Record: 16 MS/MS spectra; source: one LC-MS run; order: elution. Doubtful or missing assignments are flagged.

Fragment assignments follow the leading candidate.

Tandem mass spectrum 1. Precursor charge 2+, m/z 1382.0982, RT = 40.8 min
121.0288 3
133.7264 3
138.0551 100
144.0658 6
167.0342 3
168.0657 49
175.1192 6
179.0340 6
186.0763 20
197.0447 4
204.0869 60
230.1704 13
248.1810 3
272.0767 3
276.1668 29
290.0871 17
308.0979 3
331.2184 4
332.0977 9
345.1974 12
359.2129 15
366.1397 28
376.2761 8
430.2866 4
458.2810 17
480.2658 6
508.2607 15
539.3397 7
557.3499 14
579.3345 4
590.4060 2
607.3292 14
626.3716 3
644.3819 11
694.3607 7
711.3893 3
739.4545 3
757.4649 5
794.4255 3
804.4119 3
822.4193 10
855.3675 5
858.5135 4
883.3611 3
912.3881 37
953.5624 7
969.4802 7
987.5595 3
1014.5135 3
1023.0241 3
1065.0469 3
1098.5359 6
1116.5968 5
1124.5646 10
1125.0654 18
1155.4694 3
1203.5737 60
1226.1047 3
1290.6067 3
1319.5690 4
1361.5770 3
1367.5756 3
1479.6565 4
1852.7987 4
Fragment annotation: y1 +R (175.12), y2 +T (276.17), y7 (912.39), y10 +GAD (1155.47), b1 +[TMT6plex]-E (359.21), b2 +V (458.28), b11 (1479.66), a1 (331.22), a2 (430.29), whole tag (230.17)
Peptide call: [TMT6plex]-EVASLTEEC[Carbamidomethyl]C[Carbamidomethyl]AEGADPTC[Carbamidomethyl]YDTR 0.40

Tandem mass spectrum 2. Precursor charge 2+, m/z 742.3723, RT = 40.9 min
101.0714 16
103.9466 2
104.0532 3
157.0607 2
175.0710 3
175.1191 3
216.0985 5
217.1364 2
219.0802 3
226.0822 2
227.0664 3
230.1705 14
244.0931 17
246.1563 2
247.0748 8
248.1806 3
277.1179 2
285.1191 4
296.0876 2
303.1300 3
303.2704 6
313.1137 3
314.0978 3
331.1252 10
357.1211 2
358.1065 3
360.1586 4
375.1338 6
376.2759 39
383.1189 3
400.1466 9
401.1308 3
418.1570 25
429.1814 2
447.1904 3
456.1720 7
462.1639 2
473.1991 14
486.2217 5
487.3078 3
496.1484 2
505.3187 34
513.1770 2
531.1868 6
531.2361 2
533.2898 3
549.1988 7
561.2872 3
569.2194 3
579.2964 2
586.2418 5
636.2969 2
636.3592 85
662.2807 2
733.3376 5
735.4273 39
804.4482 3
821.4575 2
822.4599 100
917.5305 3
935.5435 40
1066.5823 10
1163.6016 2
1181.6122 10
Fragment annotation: y1 +K[TMT6plex] (376.28), y2 +E (505.32), y3 +M (636.36), y4 +V (735.43), y5 +S (822.46), y6 +L (935.54), y7 +M (1066.58), y8 +D (1181.61), b2 +SS (175.07), b3 +Q (303.13), b4 +D (418.16), b5 +M (549.20), b6 +L (662.28), y2-H2O (487.31), y5-H2O (804.45), y6-H2O (917.53), y8-H2O (1163.60), b2-H2O (157.06), b3-H2O (285.12), b4-H2O (400.15), b4-NH3 (401.13), b5-H2O (531.19), int SQ (216.10), int DM-CO (219.08), int QD (244.09), int DM (247.07), int SQD-H2O (313.11), int SQD (331.13), int DML (360.16), int QDM (375.13), int DMLS (447.19), int SQDM (462.16), immonium Q (101.07), immonium M (104.05), whole tag (230.17)
Peptide call: SSQDMLSVMEK[TMT6plex] 0.99

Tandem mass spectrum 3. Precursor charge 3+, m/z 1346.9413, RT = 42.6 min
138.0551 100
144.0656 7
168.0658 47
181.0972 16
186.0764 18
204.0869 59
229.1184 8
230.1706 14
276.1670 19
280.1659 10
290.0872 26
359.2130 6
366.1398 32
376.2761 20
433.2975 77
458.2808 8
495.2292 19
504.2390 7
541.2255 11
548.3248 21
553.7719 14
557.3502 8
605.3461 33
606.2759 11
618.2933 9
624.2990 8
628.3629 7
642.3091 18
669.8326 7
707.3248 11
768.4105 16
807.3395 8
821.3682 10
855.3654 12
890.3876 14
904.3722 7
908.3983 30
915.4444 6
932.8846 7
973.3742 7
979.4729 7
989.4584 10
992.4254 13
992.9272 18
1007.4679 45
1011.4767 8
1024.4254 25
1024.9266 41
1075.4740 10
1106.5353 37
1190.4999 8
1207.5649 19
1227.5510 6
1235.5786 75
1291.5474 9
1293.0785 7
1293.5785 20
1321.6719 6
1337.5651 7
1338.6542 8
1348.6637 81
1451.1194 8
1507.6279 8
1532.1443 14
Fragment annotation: y1 +K[TMT6plex] (376.28), y2 +G (433.30), y3 +N[Deamidated] (548.32), y4 +G (605.35), y5 +Y (768.41), y6 +M[Oxidation] (915.44), y7 +C[Carbamidomethyl] (1075.47), y8 +D (1190.50), y9 +T (1291.55), y11 +SE (1507.63), y17++ (1024.43), b3 +[TMT6plex]-C[Carbamidomethyl]SE (606.28), b4 +T (707.32), b6 +GG (821.37), b7 +S (908.40), b8 +V (1007.47), b9 +V (1106.54), b10 +E (1235.58), b11 +L (1348.66), y7-CH4SO (1011.48), y9-CH4SO (1227.55), y17-CH4SO++ (992.43), b7-H2O (890.39), b8-H2O (989.46), a8 (979.47), int VE (229.12), int PSGPSD (541.23), int PTVSQE (642.31), whole tag (230.17), y17-CH4SO++ 13C (992.93), y17++ 13C (1024.93)
Peptide call: [TMT6plex]-C[Carbamidomethyl]SETGGSVVELPTVSQEPSGPSDSETDC[Carbamidomethyl]M[Oxidation]YGN[Deamidated]GK[TMT6plex] at M+2 0.90

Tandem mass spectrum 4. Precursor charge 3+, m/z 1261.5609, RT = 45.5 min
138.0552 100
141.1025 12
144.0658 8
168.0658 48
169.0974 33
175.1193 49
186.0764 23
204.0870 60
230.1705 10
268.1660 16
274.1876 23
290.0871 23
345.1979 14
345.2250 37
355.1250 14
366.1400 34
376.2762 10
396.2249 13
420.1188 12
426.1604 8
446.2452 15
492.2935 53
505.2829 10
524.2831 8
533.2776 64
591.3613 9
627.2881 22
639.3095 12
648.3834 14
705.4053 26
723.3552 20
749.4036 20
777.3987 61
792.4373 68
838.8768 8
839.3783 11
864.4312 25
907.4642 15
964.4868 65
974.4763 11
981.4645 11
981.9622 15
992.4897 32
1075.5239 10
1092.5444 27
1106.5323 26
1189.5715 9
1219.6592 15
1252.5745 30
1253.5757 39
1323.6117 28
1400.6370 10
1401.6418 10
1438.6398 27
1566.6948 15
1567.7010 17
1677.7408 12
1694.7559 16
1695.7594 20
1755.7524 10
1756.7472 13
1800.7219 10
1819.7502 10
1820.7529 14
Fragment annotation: y1 +R (175.12), y2 +V (274.19), y3 +A (345.23), y4 +F (492.29), y5 +V (591.36), y6 +G (648.38), y7 +G (705.41), y8 +S (792.44), y9 +D (907.46), y10 +G (964.49), y11 +Q (1092.54), y12 +C[Carbamidomethyl] (1252.57), y13 +A (1323.61), y14 +D (1438.64), y15 +Q (1566.69), y16 +Q (1694.76), y19++ +PAV (981.46), b1 +[TMT6plex]-D (345.20), b2 +T (446.25), b3 +S (533.28), b5 +PF (777.40), b6 +S (864.43), b7 +Q (992.49), b8 +N (1106.53), b9 +M[Oxidation] (1253.58), b10 +F (1400.64), b14 (1819.75), y11-NH3 (1075.52), y16-NH3 (1677.74), y16-H2O++ (838.88), b7-H2O (974.48), b9-CH4SO (1189.57), b14-CH4SO (1755.75), a3 (505.28), a5 (749.40), int PA-CO (141.10), int PA (169.10), int PAV (268.17), int PAVQ (396.22), int C[Carbamidomethyl]SGD (420.12), int PAVQQ (524.28), int PAVQQD (639.31), whole tag (230.17), y16-H2O++ 13C (839.38), y19++ 13C (981.96), b10 13C (1401.64), y15 13C (1567.70), y16 13C (1695.76), b14-CH4SO 13C (1756.75), b14 13C (1820.75)
Peptide call: [TMT6plex]-DTSPFSQNM[Oxidation]FC[Carbamidomethyl]SGDPAVQQDAC[Carbamidomethyl]QGDSGGVFAVR at M+2 0.99

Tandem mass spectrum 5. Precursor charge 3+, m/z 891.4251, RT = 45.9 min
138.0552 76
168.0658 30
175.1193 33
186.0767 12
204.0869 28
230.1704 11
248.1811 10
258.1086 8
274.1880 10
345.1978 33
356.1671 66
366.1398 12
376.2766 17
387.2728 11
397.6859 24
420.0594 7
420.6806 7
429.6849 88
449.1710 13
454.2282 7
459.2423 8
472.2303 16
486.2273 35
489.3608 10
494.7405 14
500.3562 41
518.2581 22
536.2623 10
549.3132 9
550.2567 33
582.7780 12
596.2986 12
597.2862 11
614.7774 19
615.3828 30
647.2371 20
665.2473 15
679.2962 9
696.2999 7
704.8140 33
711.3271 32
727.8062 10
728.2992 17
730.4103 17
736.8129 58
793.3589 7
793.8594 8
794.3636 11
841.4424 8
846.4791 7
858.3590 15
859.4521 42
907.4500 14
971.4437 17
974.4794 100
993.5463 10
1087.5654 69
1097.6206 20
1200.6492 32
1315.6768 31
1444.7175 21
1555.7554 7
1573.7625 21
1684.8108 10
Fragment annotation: y1 +R (175.12), y2 +V (274.19), y3 +L (387.27), y4 +I (500.36), y5 +D (615.38), y6 +D (730.41), y7 +E (859.45), y8 +D (974.48), y9 +I (1087.57), y10 +L (1200.65), y11 +D (1315.68), y12 +E (1444.72), y13 +E (1573.76), b1 +[TMT6plex]-N[Deamidated] (345.20), b2 +N (459.24), b3 +H (596.30), b4 +N[Deamidated] (711.33), b4++ (356.17), b5 +M[Oxidation] (858.36), b5++ (429.68), b6 +L (971.44), b6++ (486.23), b7++ +Q (550.26), b8++ +E (614.78), b9++ +E (679.30), b10++ +D (736.81), b11++ +L (793.36), y7-H2O (841.44), y13-H2O (1555.76), b5-CH4SO (794.36), b5-H2O++ (420.68), b6-CH4SO (907.45), b10-H2O++ (727.81), b10-NH3++ (728.30), int QE (258.11), whole tag (230.17), b11++ 13C (793.86)
Peptide call: [TMT6plex]-N[Deamidated]NHN[Deamidated]M[Oxidation]LQEEDLIDEDDILVR 0.95

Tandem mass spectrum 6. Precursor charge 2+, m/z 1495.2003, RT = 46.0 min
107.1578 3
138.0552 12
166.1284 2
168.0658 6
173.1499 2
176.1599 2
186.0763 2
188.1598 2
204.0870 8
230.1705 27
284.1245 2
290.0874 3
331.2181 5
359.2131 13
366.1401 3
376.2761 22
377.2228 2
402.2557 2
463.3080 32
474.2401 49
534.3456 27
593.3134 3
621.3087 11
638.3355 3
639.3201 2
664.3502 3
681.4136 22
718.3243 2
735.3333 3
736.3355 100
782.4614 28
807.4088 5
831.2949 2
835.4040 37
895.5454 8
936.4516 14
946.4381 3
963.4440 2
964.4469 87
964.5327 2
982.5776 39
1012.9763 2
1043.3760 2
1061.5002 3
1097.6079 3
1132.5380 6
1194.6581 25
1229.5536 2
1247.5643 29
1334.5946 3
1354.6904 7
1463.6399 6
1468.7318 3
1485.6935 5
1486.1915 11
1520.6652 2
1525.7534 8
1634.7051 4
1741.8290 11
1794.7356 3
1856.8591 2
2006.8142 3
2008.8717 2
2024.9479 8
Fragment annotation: y1 +K[TMT6plex] (376.28), y2 +S (463.31), y3 +A (534.35), y4 +F (681.41), y5 +T (782.46), y6 +L (895.55), y7 +S (982.58), y8 +D (1097.61), y9 +P (1194.66), y10 +C[Carbamidomethyl] (1354.69), y11 +N (1468.73), y12 +G (1525.75), y14 +SE (1741.83), y15 +D (1856.86), y17 +PA (2024.95), y17++ (1012.98), b1 +[TMT6plex]-E (359.21), b2 +D (474.24), b3 +F (621.31), b4 +D (736.34), b5 +V (835.40), b6 +E (964.45), b7 +P (1061.50), b8 +A (1132.54), b9 +D (1247.56), b10 +S (1334.59), b11 +E (1463.64), b12 +G (1520.67), b13 +N (1634.71), b14 +C[Carbamidomethyl] (1794.74), b16 +PD (2006.81), b4-H2O (718.32), b6-H2O (946.44), b9-H2O (1229.55), a1 (331.22), a3 (593.31), a5 (807.41), a6 (936.45), precursor-H2O++ (1485.69), precursor-NH3++ (1486.19), int PAD (284.12), whole tag (230.17)
Peptide call: [TMT6plex]-EDFDVEPADSEGNC[Carbamidomethyl]PDSLTFASK[TMT6plex] at M+1 0.99

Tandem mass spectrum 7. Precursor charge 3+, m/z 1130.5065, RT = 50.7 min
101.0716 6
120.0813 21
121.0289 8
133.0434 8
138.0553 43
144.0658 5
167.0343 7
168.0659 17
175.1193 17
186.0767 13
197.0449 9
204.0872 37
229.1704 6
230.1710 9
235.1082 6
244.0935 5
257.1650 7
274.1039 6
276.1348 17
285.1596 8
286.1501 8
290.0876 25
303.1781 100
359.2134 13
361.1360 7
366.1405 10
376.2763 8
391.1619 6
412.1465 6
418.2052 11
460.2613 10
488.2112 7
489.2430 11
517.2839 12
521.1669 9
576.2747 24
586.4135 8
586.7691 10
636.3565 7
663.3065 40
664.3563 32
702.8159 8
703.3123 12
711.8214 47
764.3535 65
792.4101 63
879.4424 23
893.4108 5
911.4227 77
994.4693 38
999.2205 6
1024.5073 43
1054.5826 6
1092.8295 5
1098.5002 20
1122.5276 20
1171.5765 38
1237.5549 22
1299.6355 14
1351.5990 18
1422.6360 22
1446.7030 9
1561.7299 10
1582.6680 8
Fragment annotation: y1 +R (175.12), y2 +Q (303.18), y3 +D (418.21), y4 +A (489.24), y5 +S (576.27), y6 +S (663.31), y7 +T (764.35), y8 +F (911.42), y9 +L (1024.51), y10 +F (1171.58), y11 +Q (1299.64), y12 +F (1446.70), y13 +D (1561.73), b1 +[TMT6plex]-E (359.21), b2 +T (460.26), b3 +G (517.28), b4 +F (664.36), b5 +Q (792.41), b6 +S (879.44), b7 +D (994.47), b8 +Q (1122.53), b9 +D (1237.55), b10 +N (1351.60), b11 +A (1422.64), b12 +C[Carbamidomethyl] (1582.67), y2-NH3 (286.15), y8-H2O (893.41), a4 (636.36), int DQ (244.09), int SAD (274.10), int FQ (276.13), int SSAD (361.14), int DFQ (391.16), immonium Q (101.07), immonium F (120.08), immonium C(cam) (133.04), whole tag (230.17)
Peptide call: [TMT6plex]-ETGFQSDQDNAC[Carbamidomethyl]SSADFQFLFTSSADQR at M+1 0.99

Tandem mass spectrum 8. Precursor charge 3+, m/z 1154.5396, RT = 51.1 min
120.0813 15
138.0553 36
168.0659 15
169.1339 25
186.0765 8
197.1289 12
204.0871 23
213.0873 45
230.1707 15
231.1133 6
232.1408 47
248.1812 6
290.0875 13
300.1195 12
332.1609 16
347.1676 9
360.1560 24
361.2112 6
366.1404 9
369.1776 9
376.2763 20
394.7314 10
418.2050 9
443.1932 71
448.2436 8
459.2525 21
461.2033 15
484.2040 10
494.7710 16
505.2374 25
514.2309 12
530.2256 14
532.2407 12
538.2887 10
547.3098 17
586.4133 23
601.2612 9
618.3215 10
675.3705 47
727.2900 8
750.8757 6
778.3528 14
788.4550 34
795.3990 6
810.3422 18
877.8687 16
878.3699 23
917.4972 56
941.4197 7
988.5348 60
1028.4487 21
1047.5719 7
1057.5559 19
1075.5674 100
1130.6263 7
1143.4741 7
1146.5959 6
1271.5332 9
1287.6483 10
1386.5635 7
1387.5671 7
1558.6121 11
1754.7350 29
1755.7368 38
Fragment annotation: y2 +GR (232.14), y3 +N[Deamidated] (347.17), y4 +A (418.21), y5 +S (505.24), y6 +L (618.32), y7 +C[Carbamidomethyl] (778.35), y8 +Y (941.42), y9 +S (1028.45), y10 +D (1143.47), y11 +Q (1271.53), y12 +D (1386.56), y14 +GD (1558.61), y16 +PV (1754.74), y16++ (877.87), b1 +[TMT6plex]-M (361.21), b2 +S (448.24), b3 +V (547.31), b4 +Q (675.37), b5 +L (788.46), b6 +E (917.50), b7 +A (988.53), b8 +S (1075.57), b10 +PD (1287.65), b8-H2O (1057.56), a8 (1047.57), int VP-CO (169.13), int VP (197.13), int PD (213.09), int SPD (300.12), int PDF (360.16), int PVGD (369.18), int PDFT (461.20), int PVGDD (484.20), int PDFTA (532.24), immonium F (120.08), whole tag (230.17), y16++ 13C (878.37), y12 13C (1387.57), y16 13C (1755.74)
Peptide call: [TMT6plex]-MSVQLEASPDFTAVPVGDDQDSYC[Carbamidomethyl]LSAN[Deamidated]GR at M+2 0.90

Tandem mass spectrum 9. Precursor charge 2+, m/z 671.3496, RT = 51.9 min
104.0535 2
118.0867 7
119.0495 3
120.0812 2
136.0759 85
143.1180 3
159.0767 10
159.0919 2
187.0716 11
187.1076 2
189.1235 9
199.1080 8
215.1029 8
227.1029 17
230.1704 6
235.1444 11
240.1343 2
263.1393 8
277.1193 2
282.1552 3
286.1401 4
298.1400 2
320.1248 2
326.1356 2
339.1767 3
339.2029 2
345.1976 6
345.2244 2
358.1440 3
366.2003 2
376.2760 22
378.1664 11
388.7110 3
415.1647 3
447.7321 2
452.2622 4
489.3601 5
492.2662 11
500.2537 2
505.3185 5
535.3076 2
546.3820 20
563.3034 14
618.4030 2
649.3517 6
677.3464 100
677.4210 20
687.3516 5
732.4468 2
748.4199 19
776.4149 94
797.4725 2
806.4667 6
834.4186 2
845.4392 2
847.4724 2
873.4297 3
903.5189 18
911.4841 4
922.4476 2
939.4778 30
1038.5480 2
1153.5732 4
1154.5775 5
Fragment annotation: y1 +V (118.09), y2 +A (189.12), b1 +[TMT6plex]-D (345.20), b2 +F (492.27), b3 +A (563.30), b4 +N (677.35), b5 +V (776.41), b6 +Y (939.48), b7 +V (1038.55), b8 +D (1153.57), y3-H2O (286.14), b6-NH3 (922.45), a3 (535.31), a4 (649.35), a5 (748.42), a6 (911.48), int DA-CO (159.08), int DA (187.07), int VD-CO (187.11), int VD (215.10), int VY-CO (235.14), int VY (263.14), int YVD (378.17), immonium F (120.08), immonium Y (136.08), whole tag (230.17), b8 13C (1154.58)
Peptide call: [TMT6plex]-DFANVYVDAV 0.99

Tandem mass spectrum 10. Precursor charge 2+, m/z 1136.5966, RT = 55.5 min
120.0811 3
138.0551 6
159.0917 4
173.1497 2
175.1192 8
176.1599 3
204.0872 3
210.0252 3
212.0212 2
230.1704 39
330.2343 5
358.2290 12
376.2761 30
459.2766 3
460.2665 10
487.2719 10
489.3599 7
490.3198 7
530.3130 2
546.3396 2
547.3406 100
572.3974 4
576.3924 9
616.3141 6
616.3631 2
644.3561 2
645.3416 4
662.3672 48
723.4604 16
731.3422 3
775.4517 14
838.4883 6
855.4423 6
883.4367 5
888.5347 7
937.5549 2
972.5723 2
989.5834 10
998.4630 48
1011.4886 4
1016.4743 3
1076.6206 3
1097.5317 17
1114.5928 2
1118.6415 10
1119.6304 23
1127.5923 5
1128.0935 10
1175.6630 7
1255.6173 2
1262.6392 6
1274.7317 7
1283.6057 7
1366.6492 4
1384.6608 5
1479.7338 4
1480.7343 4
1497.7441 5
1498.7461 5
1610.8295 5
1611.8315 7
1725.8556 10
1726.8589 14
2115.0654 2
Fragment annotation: -
Peptide call: none found

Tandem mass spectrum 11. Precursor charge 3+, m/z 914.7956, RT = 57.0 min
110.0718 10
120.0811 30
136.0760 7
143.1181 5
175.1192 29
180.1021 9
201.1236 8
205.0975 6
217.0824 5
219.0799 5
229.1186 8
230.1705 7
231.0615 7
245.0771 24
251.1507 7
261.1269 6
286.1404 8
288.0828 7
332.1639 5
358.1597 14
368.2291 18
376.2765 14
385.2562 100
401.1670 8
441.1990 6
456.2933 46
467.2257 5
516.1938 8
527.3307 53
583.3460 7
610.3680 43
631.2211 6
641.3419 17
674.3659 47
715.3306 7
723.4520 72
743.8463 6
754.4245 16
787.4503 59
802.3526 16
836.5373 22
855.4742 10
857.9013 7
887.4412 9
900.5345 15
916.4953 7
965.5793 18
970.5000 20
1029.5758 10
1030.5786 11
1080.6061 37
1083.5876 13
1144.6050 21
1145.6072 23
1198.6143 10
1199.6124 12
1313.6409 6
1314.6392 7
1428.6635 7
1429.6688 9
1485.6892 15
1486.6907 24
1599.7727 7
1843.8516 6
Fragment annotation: y1 +R (175.12), y3 +PL (385.26), y4 +A (456.29), y5 +A (527.33), y6 +M[Oxidation] (674.37), y7 +I (787.45), y8 +I (900.53), y9 +E (1029.58), y10 +D (1144.61), b2 +FG (205.10), b6 (641.34), b7 +L (754.42), b8 +T (855.47), b9 +D (970.50), b10 +L (1083.59), b11 +D (1198.61), b12 +D (1313.64), b13 +D (1428.66), b14 +G (1485.69), y3-NH3 (368.23), y6-CH4SO (610.37), y7-CH4SO (723.45), y8-CH4SO (836.54), y9-CH4SO (965.58), y10-CH4SO (1080.61), int DL-CO (201.12), int TD (217.08), int M[Oxidation]A (219.08), int DL (229.12), int DD (231.06), int DE (245.08), int LH (251.15), int IM[Oxidation] (261.13), int DGL (286.14), int DDG (288.08), int IM[Oxidation]A (332.16), int LDE (358.16), int DDGL (401.17), int HLTD (467.23), immonium H (110.07), immonium F (120.08), y9 13C (1030.58), y10 13C (1145.61), b11 13C (1199.61), b12 13C (1314.64), b13 13C (1429.67), b14 13C (1486.69)
Peptide call: FGSVLHLTDLDDDGLDEIIM[Oxidation]AAPLR 0.99

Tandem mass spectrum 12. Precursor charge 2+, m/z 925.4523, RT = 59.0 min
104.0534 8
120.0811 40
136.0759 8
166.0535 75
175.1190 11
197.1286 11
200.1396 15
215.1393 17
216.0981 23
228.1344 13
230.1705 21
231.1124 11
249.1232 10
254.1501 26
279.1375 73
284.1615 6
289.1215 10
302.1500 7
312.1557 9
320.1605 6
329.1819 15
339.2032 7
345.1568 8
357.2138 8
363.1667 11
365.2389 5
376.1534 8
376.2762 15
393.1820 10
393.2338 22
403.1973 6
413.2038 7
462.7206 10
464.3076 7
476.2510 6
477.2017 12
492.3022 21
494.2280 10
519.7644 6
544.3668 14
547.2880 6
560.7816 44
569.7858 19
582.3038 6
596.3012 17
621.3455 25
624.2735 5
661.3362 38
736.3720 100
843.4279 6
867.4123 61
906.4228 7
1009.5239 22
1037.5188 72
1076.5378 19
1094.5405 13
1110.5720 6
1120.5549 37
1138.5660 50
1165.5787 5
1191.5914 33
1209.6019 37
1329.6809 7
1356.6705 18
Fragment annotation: y1 +M[Oxidation] (166.05), y2 +L (279.14), y3 +N (393.18), y4 +T (494.23), b1 +[TMT6plex]-Y (393.23), b2 +V (492.30), b3 +E (621.35), b4 +D (736.37), b5 +M (867.41), b7 +GL (1037.52), b8 +T (1138.57), b9 +A (1209.60), b10 +F (1356.67), y2-CH4SO (215.14), y3-CH4SO (329.18), y3-NH3 (376.15), y4-NH3 (477.20), y5-NH3 (624.27), b6-H2O (906.42), b8-H2O (1120.55), b9-H2O (1191.59), a1 (365.24), a2 (464.31), a7 (1009.52), a8 (1110.57), int NL-CO (200.14), int TN (216.10), int NL (228.13), int FT-H2O (231.11), int FT (249.12), int TAF-H2O (302.15), int TAF (320.16), int FTN-H2O (345.16), int FTN (363.17), int FTNL (476.25), immonium M (104.05), immonium F (120.08), immonium Y (136.08), whole tag (230.17)
Peptide call: [TMT6plex]-YVEDMGLTAFTNLM[Oxidation] 0.99

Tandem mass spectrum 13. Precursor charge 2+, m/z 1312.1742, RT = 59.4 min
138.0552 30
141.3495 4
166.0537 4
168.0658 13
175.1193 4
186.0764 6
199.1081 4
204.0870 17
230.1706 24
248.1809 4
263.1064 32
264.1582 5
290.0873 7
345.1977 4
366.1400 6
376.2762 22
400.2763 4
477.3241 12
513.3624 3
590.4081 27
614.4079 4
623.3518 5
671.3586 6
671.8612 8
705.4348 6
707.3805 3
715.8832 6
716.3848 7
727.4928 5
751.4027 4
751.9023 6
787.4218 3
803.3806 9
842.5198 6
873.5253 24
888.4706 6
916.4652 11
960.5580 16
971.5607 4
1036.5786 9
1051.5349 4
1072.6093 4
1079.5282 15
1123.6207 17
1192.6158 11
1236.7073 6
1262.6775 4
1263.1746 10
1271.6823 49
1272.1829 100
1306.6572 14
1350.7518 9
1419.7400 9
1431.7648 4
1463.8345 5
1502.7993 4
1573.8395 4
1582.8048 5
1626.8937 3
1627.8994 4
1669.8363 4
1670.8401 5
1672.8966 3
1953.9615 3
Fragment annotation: b2 +[TMT6plex]-AV (400.28), b3 +L (513.36), b4 +T (614.41), b5 +I (727.49), b6 +D (842.52), b7 +E (971.56), b8 +T (1072.61), whole tag (230.17)
Peptide call: [TMT6plex]-AVLTIDETGTEAAAATVFEAVPMS 0.85

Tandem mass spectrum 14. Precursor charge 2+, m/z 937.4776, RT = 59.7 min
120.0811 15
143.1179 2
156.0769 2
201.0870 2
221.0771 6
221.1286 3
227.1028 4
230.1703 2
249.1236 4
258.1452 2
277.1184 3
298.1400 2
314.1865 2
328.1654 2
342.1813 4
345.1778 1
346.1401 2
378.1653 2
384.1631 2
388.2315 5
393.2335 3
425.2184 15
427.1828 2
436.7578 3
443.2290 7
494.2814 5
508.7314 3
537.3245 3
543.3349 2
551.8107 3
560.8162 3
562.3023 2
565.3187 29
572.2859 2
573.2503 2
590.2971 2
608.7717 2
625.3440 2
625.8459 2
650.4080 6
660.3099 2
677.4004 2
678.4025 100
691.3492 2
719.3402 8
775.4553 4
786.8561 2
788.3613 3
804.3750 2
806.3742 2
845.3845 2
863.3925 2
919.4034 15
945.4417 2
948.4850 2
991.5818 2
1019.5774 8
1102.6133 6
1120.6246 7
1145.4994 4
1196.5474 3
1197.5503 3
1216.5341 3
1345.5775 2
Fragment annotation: y2 +SD (221.08), y11 (1196.55), b1 +[TMT6plex]-Y (393.23), b2 +T (494.28), b3 +A (565.32), b4 +L (678.40), b5 +P (775.46), b7 +PF (1019.58), b8 +T (1120.62), b8-H2O (1102.61), a3 (537.32), a4 (650.41), a7 (991.58), int FT-CO (221.13), int FT (249.12), int SGI (258.15), int FE (277.12), int PPF (342.18), int SGIS (345.18), int TFE (378.17), int PPFT (443.23), int PPFTF (590.30), int PPFTFE (719.34), immonium F (120.08), whole tag (230.17), y11 13C (1197.55)
Peptide call: [TMT6plex]-YTALPPFTFESGISD 0.99

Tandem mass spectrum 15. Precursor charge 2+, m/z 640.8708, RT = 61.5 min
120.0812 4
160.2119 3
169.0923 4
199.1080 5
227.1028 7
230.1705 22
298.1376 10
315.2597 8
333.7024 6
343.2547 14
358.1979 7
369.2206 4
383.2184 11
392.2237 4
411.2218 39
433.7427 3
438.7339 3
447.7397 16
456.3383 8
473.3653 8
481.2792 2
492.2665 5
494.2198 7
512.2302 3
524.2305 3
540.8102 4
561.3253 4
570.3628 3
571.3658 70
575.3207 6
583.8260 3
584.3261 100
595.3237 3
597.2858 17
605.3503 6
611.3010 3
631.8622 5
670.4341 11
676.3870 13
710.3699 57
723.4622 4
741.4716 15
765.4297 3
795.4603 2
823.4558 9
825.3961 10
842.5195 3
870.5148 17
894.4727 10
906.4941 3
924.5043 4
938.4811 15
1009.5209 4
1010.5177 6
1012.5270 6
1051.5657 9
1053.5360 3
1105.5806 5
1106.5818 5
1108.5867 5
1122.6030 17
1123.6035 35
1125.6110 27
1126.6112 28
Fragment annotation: -
Peptide call: not identified

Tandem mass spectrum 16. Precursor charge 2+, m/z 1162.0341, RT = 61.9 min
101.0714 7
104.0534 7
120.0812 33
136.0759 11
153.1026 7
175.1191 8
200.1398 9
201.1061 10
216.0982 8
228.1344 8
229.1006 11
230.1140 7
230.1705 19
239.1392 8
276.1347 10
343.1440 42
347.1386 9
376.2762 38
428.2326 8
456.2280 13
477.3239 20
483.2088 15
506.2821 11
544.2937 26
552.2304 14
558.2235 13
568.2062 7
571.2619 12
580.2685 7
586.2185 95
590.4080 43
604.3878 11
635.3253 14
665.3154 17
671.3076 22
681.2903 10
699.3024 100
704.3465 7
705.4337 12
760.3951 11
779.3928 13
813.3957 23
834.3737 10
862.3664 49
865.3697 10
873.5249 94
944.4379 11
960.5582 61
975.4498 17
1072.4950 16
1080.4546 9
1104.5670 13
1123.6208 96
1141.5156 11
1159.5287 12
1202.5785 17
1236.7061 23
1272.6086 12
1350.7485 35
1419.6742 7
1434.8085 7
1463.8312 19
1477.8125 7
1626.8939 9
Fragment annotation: b3 +[TMT6plex]-QAD (544.29), b6 +GPD (813.40), b7 +M (944.44), b8 +Q (1072.50), b9 +S (1159.53), b10 +L (1272.61), b11 +F (1419.67), y3-H2O (347.14), b9-H2O (1141.52), immonium Q (101.07), immonium M (104.05), immonium F (120.08), immonium Y (136.08), whole tag (230.17)
Peptide call: [TMT6plex]-QADGPDMQSLFTQYFQSM 0.75

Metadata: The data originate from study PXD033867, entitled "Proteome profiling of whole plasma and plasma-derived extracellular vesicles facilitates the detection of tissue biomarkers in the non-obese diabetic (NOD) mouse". The sample originates from Mus musculus. Plasma from pre-diabetic NOD mice (a type 1 diabetes model) was profiled as whole depleted plasma and as plasma-derived extracellular vesicle fractions. The aim was to test whether parallel analysis increases proteome depth and helps find tissue-enriched proteins. Sample conditions: strain: NOD; fraction: HiRIEF fraction 01. Protease: trypsin. Instrument used: Q Exactive HF. Fragmentation used: HCD.